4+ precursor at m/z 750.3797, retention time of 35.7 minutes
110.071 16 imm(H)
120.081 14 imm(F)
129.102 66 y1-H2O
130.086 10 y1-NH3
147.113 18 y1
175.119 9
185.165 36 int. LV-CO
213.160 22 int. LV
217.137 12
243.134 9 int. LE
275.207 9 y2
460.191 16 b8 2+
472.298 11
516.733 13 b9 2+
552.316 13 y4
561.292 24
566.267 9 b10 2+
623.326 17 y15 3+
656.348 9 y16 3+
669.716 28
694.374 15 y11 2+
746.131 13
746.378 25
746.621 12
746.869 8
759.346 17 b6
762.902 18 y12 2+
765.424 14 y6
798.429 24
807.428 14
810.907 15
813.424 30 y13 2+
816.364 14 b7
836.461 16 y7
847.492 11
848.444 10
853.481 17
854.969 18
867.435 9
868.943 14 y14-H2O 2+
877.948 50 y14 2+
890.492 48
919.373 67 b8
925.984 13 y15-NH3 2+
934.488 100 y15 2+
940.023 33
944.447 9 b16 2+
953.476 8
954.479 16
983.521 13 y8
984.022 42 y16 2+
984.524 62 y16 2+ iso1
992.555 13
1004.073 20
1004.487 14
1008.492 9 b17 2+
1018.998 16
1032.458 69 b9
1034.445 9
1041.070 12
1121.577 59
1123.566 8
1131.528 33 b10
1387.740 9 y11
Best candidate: NMRLEDGCLVLETHFEKFANVNYKK 0.99
Theoretical neutral mass: 2997.4841 Da | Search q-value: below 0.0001 | Protein: Glucan endo-1,3-beta-D-glucosidase (Amuc_0724, B2UQ26) | Precursor neutral mass: 2997.490 Da

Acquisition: Sample from Akkermansia muciniphila ATCC BAA-835. The enzyme used for digestion was trypsin. Setup: Orbitrap Exploris 480, HCD.